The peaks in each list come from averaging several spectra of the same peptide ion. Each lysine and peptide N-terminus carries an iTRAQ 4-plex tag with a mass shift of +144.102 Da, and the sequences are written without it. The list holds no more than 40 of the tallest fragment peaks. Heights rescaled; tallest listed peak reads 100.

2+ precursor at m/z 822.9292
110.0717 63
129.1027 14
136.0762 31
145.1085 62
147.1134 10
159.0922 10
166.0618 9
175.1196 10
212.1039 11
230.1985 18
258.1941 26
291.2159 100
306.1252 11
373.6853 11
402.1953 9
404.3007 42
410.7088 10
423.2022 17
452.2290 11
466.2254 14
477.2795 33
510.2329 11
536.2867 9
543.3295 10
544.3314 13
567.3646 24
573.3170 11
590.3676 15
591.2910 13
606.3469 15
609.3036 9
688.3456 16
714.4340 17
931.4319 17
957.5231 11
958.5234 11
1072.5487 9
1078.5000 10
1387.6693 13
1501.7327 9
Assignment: IWEDNEFYLK [99%]
Modified residues: only the fixed ones
Calculated mass: 1643.8439 Da
Cleavages seen: 7 of 9
Peak labels: 136.0762 = imm. Y, 145.1085 = tag ion, 159.0922 = imm. W, 230.1985 = a1, 258.1941 = b1, 291.2159 = y1, 404.3007 = y2, 567.3646 = y3, 573.3170 = b3, 688.3456 = b4, 714.4340 = y4, 931.4319 = b6, 957.5231 = y6, 958.5234 = y6+i, 1072.5487 = y7, 1078.5000 = b7, 1387.6693 = y9

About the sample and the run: The specimen is from Plasmodium falciparum. Ion dissociation was performed by HCD.